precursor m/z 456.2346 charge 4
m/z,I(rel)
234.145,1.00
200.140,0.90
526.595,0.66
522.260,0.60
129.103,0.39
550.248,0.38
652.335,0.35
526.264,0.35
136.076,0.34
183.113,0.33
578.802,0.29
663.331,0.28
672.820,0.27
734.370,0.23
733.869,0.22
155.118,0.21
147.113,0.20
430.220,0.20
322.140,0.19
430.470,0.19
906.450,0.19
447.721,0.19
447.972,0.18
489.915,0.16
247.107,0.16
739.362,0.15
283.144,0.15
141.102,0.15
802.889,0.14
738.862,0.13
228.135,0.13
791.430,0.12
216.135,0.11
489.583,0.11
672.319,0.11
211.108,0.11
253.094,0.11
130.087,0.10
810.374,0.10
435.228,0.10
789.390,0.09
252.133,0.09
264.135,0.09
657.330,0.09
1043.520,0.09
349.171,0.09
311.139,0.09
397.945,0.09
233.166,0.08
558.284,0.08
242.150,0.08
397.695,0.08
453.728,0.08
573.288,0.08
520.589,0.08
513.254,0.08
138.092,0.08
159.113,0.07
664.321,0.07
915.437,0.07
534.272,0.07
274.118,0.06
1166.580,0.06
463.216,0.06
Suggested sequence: NLQYFIHDKISNDSK
P(correct): 0.99
Mass error: +2.0 ppm; Matched intensity: 59%; Bonds covered: 13 of 14; Protein: 5'-3' exoribonuclease 1 (XRN1, P22147); Residues: 146-160; Protein's organism: Saccharomyces cerevisiae; Order not fixed by the main ion series: N1-L2
What each peak is: [(129.10, "y1-H2O+"), (130.09, "y1-NH3+"), (136.08, "Y immonium"), (147.11, "y1+"), (200.14, "a2+"), (211.11, "b2-NH3+"), (216.14, "y2-H2O+"), (228.14, "b2+"), (234.15, "y2+"), (242.15, "int LQ"), (253.09, "int HD"), (283.14, "int YF-CO"), (311.14, "int YF"), (349.17, "y3+"), (435.23, "y11+++"), (453.73, "y8++"), (463.22, "y4+"), (489.58, "y12+++"), (489.92, "y12+++ 13C"), (513.25, "y9-H2O++"), (522.26, "y9++"), (550.25, "y5+"), (578.80, "y10++"), (652.34, "y11++"), (663.33, "y6+"), (733.87, "y12++"), (734.37, "y12++ 13C"), (789.39, "y13-NH3++"), (791.43, "y7+"), (906.45, "y8+"), (1043.52, "y9+")]

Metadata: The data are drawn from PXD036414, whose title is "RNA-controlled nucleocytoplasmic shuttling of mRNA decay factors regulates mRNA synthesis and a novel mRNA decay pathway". Sample source (organism): Saccharomyces cerevisiae. Conditions of this sample: treatment: anti-FLAG pull-down (bait Xrn1-FLAG); extract: SDS-PAGE in-gel tryptic digest. The proteins underwent trypsin digestion. How were the spectra acquired? On Q Exactive, using HCD.